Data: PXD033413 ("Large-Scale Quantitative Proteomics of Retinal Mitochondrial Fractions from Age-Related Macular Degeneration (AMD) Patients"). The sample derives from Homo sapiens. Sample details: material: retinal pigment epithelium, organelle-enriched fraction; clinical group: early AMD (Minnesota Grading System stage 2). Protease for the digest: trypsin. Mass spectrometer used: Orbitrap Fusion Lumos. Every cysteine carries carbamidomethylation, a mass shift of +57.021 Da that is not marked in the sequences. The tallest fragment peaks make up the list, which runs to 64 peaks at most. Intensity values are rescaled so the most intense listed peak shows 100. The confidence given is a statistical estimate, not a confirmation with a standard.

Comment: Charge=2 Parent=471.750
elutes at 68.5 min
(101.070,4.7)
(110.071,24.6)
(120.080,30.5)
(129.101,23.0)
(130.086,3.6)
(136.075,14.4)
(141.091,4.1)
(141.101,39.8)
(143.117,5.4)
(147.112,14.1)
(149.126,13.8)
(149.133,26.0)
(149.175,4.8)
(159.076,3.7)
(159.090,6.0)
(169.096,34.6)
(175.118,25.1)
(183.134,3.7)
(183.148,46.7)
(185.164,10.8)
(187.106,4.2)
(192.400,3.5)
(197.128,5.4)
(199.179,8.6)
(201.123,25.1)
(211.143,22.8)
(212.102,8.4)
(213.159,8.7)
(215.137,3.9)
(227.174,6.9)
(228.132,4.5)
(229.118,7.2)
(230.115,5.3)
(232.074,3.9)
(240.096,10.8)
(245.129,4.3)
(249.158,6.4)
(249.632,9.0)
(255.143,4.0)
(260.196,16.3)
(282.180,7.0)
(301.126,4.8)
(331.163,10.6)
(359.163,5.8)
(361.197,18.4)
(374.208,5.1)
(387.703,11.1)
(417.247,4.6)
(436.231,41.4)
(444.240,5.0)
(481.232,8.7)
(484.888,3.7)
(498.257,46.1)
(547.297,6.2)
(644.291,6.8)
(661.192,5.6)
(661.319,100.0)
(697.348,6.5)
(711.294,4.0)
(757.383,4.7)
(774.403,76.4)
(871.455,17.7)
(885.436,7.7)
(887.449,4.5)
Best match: APLYHWR
P(correct): 99%
Modified residues: none
Molecular formula: C46H63N13O9
Calculated monoisotopic mass: 941.4872 Da
Matched intensity: 62%
Bonds covered: 6 of 6
Neutral mass: 941.485 Da
Cleavage: one end was not made by the enzyme
Order not fixed by the main ion series: none
Peak assignments:
- 110.071: imm(H)
- 136.075: imm(Y)
- 141.101: a2
- 159.090: imm(W)
- 169.096: b2
- 175.118: y1
- 183.148: internal PL-CO
- 211.143: internal PL
- 282.180: b3
- 331.163: y4++
- 361.197: y2
- 374.208: internal PLY
- 387.703: y5++
- 436.231: y6++
- 481.232: y3-NH3
- 498.257: y3
- 644.291: y4-NH3
- 661.319: y4
- 697.348: internal PLYHW
- 757.383: y5-NH3
- 774.403: y5
- 871.455: y6